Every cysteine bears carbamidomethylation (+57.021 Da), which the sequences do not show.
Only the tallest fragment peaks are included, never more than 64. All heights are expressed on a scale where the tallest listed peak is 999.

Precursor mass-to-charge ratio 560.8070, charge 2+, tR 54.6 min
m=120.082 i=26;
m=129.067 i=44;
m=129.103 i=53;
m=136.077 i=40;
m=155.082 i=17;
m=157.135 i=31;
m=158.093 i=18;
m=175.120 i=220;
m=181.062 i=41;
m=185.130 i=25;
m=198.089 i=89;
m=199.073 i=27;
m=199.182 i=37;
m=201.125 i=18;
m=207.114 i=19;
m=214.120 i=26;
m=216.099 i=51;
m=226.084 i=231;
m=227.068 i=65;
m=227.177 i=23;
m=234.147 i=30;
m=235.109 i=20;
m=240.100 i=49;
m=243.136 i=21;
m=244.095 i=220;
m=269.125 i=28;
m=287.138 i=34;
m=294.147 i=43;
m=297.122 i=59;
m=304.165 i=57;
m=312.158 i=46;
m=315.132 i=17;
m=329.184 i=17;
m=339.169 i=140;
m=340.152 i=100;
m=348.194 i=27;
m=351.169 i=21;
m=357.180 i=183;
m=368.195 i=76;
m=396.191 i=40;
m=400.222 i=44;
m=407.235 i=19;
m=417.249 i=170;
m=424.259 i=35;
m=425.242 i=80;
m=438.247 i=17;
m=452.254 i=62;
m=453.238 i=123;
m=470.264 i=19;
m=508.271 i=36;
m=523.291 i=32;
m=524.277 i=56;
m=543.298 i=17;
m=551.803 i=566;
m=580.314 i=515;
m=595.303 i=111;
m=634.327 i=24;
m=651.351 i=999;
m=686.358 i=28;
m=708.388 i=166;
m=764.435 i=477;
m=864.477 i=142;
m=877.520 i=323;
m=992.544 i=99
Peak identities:
175.120: y1+
304.165: y2+
417.249: y3+
580.314: y4+
651.351: y5+
764.435: y6+
877.520: y7+
992.544: y8+
244.095: b2+
357.180: b3+
470.264: b4+
158.093: y1-NH3+
287.138: y2-NH3+
400.222: y3-NH3+
634.327: y5-NH3+
226.084: b2-H2O+
227.068: b2-NH3+
339.169: b3-H2O+
340.152: b3-NH3+
452.254: b4-H2O+
453.238: b4-NH3+
523.291: b5-H2O+
524.277: b5-NH3+
686.358: b6-H2O+
216.099: a2+
329.184: a3+
551.803: precursor-H2O++
157.135: int(LA-CO)
185.130: int(LA)
199.182: int(LL-CO)
207.114: int(AY-CO)
227.177: int(LL)
235.109: int(AY)
243.136: int(LQ(+0.98))
348.194: int(LAY)
136.077: immonium Y
Top hit: QDLLAYLQ(+0.98)R 99%
Modified residues: deamidation on Q8 | Chemical formula: C50H81N13O16 | Calculated mass: 1119.5924 Da | Order not fixed by the main ion series: none

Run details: Source organism: Homo sapiens. The digesting enzyme was trypsin. Fragmentation = HCD.